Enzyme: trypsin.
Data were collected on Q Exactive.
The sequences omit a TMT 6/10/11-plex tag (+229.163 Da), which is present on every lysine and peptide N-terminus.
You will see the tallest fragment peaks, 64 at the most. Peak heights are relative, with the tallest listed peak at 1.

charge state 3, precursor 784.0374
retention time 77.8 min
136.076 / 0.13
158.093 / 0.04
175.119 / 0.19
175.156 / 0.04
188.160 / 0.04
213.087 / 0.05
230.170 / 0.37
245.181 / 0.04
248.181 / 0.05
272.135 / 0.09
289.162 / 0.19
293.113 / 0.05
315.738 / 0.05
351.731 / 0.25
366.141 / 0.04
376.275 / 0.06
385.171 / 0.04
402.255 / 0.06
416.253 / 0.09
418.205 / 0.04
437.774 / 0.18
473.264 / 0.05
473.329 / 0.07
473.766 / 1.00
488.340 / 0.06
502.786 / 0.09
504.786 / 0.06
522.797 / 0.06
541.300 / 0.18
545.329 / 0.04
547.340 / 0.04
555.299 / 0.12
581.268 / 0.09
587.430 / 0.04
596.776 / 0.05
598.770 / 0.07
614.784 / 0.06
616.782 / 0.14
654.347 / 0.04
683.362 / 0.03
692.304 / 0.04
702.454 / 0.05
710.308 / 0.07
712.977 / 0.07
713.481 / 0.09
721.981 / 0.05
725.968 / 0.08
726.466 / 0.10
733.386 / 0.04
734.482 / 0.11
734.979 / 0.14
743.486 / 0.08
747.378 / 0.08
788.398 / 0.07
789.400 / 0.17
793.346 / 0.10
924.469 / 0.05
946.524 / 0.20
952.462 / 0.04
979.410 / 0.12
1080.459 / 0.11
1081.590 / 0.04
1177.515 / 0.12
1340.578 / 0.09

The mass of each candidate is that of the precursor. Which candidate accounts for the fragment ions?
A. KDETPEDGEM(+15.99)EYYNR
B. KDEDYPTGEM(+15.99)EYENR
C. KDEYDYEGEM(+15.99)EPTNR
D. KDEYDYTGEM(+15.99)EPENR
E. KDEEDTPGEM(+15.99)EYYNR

KDEDYPTGEM(+15.99)EYENR, option B. Matched fragment ions of the b and y series: 6 for A, 14 for B, 7 for C, 8 for D and 6 for E.

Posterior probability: 99%
Fragment ions: 175.119 -> y1, 289.162 -> y2, 418.205 -> y3, 581.268 -> y4, 710.308 -> y5, 587.430 -> b1, 702.454 -> b2, 351.731 -> b2 2+, 416.253 -> b3 2+, 946.524 -> b4, 473.766 -> b4 2+, 555.299 -> b5 2+, 654.347 -> b7 2+, 747.378 -> b9 2+, 158.093 -> y1-NH3, 272.135 -> y2-NH3, 692.304 -> y5-H2O, 793.346 -> y6-CH4SO, 979.410 -> y8-CH4SO, 1080.459 -> y9-CH4SO, 1177.515 -> y10-CH4SO, 1340.578 -> y11-CH4SO, 293.113 -> internal-EY, 385.171 -> internal-PTGE, 136.076 -> Imm-Y, 230.170 -> cleaved tag